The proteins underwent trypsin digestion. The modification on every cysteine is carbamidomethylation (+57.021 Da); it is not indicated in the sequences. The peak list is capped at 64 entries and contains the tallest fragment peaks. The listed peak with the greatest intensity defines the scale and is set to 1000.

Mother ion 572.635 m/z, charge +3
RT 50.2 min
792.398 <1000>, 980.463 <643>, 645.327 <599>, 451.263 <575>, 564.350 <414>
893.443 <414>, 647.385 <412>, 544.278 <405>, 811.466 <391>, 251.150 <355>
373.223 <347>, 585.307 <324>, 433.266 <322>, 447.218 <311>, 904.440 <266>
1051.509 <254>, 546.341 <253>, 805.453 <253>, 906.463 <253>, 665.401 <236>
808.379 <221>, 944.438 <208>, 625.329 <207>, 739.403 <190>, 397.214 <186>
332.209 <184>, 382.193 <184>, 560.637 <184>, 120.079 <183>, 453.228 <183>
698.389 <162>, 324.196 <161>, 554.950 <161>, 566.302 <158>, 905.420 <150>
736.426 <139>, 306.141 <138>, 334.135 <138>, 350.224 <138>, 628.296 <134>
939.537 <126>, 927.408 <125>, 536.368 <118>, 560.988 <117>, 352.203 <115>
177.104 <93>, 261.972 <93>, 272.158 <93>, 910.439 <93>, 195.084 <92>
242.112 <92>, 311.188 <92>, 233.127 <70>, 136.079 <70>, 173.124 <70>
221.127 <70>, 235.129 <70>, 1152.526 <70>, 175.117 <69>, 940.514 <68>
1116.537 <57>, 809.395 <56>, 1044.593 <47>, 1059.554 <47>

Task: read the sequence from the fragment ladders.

With a charge of 3+, the precursor at m/z 572.635 amounts to 1714.883 Da as a neutral molecule.

With water plus a proton (19.018) as the starting point, the y ladder from the C-terminus reads:
y ion 397.214: +378.196 = residues left unassigned
y ion 544.278: +147.064 = F
y ion 645.327: +101.049 = T
y ion 792.398: +147.071 = F
y ion 893.443: +101.045 = T
y ion 980.463: +87.020 = S
y ion 1051.509: +71.046 = A
Between the last y ion and the whole peptide (MH+): 664.38 = residues left unassigned

Start at 1.007 (a proton) and follow the b series from the N-terminus:
b2 251.150: +250.143 = a gap that could be H + L/I
b3 350.224: +99.074 = V
b4 451.263: +101.039 = T
b5 564.350: +113.087 = L/I
b6 665.401: +101.051 = T
b7 736.426: +71.025 = A

So far the sequence reads [gap 250.143]VTLTASTFTF[gap 378.196], with masses in place of the unread parts. L = Leu or Ile.

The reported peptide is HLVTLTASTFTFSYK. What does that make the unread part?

The gap of 250.143 is HL, calculated 250.143.
The gap of 378.196 is SYK, calculated 378.190.
Peptide mass: 1714.893 Da (calculated).

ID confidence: very strong, 99%
Matched peaks: 120.08 = imm. F; 251.15 = b2; 324.20 = b6-H2O^2+; 332.21 = b3-H2O; 350.22 = b3; 397.21 = y3; 447.22 = y7^2+; 451.26 = b4; 544.28 = y4; 546.34 = b5-H2O; 564.35 = b5; 628.30 = y5-NH3; 645.33 = y5; 647.39 = b6-H2O; 665.40 = b6; 736.43 = b7; 792.40 = y6; 805.45 = b8-H2O; 893.44 = y7; 980.46 = y8; 1051.51 = y9